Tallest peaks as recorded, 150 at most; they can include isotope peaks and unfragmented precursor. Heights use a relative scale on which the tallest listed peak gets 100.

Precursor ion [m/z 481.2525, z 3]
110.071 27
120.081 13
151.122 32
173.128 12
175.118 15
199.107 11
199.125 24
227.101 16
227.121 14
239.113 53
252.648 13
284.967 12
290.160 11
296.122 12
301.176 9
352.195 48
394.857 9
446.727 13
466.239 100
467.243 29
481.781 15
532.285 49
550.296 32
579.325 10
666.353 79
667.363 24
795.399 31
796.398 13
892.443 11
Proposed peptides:
1. HTLPTPESLGSFR	99%
Formula: C64H100N18O20; Precursor error: -0.3 ppm; Matched intensity: 78%; Cleavages seen: 8 of 12; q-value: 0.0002; Observed mass: 1440.736 Da
Annotated peaks: 466.239 [y4] | 666.353 [y6] | 239.113 [b2] | 532.285 [b5-H2O] | 352.195 [b3] | 550.296 [b5] | 795.399 [y7] | 467.243 [y4 iso1] | 110.071 [immonium H] | 667.363 [y6 iso1] | 227.101 [int(PE)] | 175.118 [y1] | 446.727 [y8(2+)] | 120.081 [immonium F] | 796.398 [y7 iso1] | 199.107 [int(PT)] | 892.443 [y8] | 579.325 [y5]

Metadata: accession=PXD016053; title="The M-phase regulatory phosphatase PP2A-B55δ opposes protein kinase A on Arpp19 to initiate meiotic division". The sample comes from Xenopus laevis. Protein cleavage by trypsin. Recorded on Q Exactive Plus.